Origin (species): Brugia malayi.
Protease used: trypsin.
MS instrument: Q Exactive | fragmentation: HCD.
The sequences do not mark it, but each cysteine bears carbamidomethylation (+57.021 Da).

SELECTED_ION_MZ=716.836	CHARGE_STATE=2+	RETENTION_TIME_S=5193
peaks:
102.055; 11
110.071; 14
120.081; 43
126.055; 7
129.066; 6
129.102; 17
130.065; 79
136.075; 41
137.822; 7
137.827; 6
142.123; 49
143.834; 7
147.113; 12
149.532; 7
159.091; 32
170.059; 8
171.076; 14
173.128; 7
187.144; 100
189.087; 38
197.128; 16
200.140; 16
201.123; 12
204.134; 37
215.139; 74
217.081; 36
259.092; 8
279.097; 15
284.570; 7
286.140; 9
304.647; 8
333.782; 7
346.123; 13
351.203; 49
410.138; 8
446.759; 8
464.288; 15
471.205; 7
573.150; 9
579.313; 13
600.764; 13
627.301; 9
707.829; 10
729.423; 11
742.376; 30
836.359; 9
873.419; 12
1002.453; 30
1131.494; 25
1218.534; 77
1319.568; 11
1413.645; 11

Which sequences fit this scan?
ITSEEMYDIFGK [very strong, 99%]

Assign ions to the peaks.
147.113 = y1+, 204.134 = y2+, 351.203 = y3+, 464.288 = y4+, 579.313 = y5+, 742.376 = y6+, 873.419 = y7+, 1002.453 = y8+, 1131.494 = y9+, 1218.534 = y10+, 1319.568 = y11+, 215.139 = b2+, 129.102 = y1-H2O+, 600.764 = y10-H2O++, 197.128 = b2-H2O+, 187.144 = a2+, 707.829 = precursor-H2O++, 171.076 = int. TS-H2O, 189.087 = int. TS, 217.081 = int. SE, 259.092 = int. EE, 279.097 = int. YD, 346.123 = int. SEE, 410.138 = int. MYD, 102.055 = immonium E, 120.081 = immonium F, 136.075 = immonium Y

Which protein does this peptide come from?
Splicing factor 3B subunit 6 (bma-sftb-6, A0A0J9YA38), residues 44 to 55 (other genes whose proteins hold it: 2).

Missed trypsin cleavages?
No site was missed.